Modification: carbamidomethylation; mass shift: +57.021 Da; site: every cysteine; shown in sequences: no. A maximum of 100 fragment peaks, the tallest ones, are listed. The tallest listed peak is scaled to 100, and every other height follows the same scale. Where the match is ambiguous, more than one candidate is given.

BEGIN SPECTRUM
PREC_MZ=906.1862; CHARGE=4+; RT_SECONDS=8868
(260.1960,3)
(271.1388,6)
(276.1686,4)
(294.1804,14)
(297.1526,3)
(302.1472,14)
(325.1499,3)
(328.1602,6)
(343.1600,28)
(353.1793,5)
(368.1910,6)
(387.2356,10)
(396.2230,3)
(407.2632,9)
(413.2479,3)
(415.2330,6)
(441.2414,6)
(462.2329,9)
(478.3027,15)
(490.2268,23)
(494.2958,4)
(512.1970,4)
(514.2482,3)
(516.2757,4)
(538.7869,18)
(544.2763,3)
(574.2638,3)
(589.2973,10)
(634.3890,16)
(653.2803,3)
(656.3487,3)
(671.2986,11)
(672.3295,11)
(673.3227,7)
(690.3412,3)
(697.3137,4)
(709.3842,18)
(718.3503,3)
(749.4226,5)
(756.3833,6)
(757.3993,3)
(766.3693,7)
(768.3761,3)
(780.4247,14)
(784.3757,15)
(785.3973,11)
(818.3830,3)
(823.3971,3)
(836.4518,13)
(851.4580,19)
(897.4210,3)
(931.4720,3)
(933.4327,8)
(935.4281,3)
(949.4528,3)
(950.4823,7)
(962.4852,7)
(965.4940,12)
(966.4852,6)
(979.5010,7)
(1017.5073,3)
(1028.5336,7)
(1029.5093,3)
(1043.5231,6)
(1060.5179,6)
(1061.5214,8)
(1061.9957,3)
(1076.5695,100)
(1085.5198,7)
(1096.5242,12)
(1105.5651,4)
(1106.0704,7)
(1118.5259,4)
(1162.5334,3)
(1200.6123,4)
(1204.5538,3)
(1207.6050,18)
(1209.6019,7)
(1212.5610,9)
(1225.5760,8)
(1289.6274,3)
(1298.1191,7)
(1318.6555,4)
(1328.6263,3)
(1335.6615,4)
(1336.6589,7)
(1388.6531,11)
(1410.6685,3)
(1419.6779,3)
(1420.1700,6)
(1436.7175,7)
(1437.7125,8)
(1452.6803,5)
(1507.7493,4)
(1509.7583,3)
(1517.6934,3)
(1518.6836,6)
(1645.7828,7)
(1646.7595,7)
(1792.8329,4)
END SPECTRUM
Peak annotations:
- 294.18: y2+ +FK
- 407.26: y3+ +L
- 478.30: y4+ +A
- 634.39: y6+ +GV
- 749.42: y7+ +D
- 836.45: y8+ +S
- 965.49: y9+ +E
- 1096.52: y10+ +M
- 1225.58: y11+ +E
- 1388.65: y12+ +Y
- 1517.69: y13+ +E
- 1645.78: y14+ +K
- 823.40: y14++
- 1792.83: y15+ +F
- 1061.52: y18++ +TDI
- 1118.53: y19++ +N
- 1212.56: y21++ +TS
- 1419.68: y25++
- 271.14: b3+ +AAQ
- 328.16: b4+ +G
- 441.24: b5+ +I
- 671.30: b7+ +DD
- 784.38: b8+ +I
- 1085.52: b11+ +PFG
- 276.17: y2-H2O+
- 1410.67: y25-H2O++
- 653.28: b7-H2O+
- 766.37: b8-H2O+
- 413.25: a5+
- 756.38: a8+
- 302.15: int PFG
- 343.16: int DGVA
- 415.23: int IPFG
- 1420.17: y25++ isotope
- 1518.68: y13+ isotope
Possible sequences:
1) AAQGIDDIPFGITSNTDIFKEYEMESDGVALFK [very high]
Mods: none; Mass error: -2.1 ppm; Explained intensity: 37%; Bonds covered: 22 of 32; Protein match: Protein disulfide-isomerase (MEDL_49254, A0A8S3TYR7); Species: Mytilus edulis; Neutral mass: 3620.716 Da

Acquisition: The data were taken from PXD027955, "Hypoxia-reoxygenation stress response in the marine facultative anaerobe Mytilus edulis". The biological source of the sample is Mytilus edulis. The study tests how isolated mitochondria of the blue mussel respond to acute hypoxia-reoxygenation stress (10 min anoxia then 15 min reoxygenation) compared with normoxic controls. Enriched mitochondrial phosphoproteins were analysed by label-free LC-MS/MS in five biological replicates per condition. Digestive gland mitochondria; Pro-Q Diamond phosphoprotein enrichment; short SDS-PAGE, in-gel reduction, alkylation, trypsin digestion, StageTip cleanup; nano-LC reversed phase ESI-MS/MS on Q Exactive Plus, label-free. The sample: material: digestive gland mitochondria; extract: phosphoprotein enrichment; treatment: normoxic control. Protease for the digest: trypsin.